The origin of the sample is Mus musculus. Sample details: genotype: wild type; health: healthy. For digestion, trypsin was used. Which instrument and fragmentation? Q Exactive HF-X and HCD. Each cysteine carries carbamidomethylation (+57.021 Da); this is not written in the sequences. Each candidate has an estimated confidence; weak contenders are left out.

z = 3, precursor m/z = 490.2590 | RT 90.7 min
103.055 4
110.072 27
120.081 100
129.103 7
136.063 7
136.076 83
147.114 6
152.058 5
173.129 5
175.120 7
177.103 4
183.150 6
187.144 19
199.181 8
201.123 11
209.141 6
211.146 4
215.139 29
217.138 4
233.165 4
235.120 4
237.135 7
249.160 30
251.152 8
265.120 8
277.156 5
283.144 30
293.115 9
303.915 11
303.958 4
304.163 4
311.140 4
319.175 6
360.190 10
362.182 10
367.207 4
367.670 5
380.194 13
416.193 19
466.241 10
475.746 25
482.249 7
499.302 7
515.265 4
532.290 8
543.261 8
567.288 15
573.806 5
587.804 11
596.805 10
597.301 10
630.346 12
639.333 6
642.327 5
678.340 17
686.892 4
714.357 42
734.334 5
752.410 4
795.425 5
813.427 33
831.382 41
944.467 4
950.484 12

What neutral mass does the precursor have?
Taking the proton mass 1.00728 off the m/z and then multiplying by 3 gives 1467.755 Da.

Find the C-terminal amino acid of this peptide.
Arginine (R).

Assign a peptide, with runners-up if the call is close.
LYELHVFTFGSR [0.99]

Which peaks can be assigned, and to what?
120.081 [immonium F], 136.076 [immonium Y], 714.357 [y6], 813.427 [y7], 249.160 [a2], 110.072 [immonium H], 475.746 [y8²⁺], 678.340 [y11²⁺], 567.288 [y5], 380.194 [internal-ELH], 950.484 [y8], 587.804 [y10-H2O²⁺], 466.241 [y4], 597.301 [y10²⁺ isotope], 362.182 [internal-ELH-H2O], 596.805 [y10²⁺], 293.115 [internal-YE], 251.152 [internal-LH], 532.290 [y9²⁺], 543.261 [internal-YELH], 265.120 [internal-YE-CO], 175.120 [y1], 237.135 [internal-HV], 319.175 [y3], 209.141 [internal-HV-CO], 277.156 [b2], 795.425 [y7-H2O]

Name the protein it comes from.
RNA polymerase II subunit A C-terminal domain phosphatase (Ctdp1, Q7TSG2), residues 239 to 250.

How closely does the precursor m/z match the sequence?
Calculated m/z 490.2576 implies an error of +2.8 ppm.

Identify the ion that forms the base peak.
It is immonium F at m/z 120.081: the immonium ion of phenylalanine.

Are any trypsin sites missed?
No.